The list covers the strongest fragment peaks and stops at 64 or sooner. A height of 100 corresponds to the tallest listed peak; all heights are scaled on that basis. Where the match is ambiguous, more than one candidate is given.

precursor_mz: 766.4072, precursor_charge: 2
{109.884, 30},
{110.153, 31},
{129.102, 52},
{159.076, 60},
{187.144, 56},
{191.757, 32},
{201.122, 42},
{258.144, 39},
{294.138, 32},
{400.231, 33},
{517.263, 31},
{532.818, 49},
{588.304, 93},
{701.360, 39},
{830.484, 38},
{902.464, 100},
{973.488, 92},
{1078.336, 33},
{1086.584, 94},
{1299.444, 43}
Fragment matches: 129.102 [y1-H2O] | 159.076 [b2] | 201.122 [internal VT] | 258.144 [b3] | 517.263 [y4] | 588.304 [y5] | 902.464 [y8] | 973.488 [y9] | 1086.584 [y10]
Top candidate: SAVTSLASQVANQQK
Chance of being right: 99%
Mods: none | Elemental formula: C63H110N20O24 | Calculated monoisotopic mass: 1530.8002 Da | Mass error: -0.2 ppm | Matched intensity: 59% | Bond coverage: 7 of 14 | Measured neutral mass: 1530.800 Da

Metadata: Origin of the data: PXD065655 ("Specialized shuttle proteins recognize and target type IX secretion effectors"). Source species: Flavobacterium johnsoniae. Cells cross-linked with DSSO, lysed in DDM, anti-GFP agarose pull-down, short SDS-PAGE stacking, in-gel trypsin digest; nanoLC C18 50 cm, Q Exactive Plus, data-dependent top-10 HCD, label-free quantification. Experimental condition: strain: CJ1827 (streptomycin-resistant derivative of ATCC 17061); material: cell lysate; medium: Casitone Yeast Extract (CYE); extract: anti-GFP co-immunoprecipitation after DSSO cross-linking. Protein cleavage by trypsin. Instrument for these spectra: Q Exactive Plus. The software merged each recognised isotope cluster into one peak at charge 1.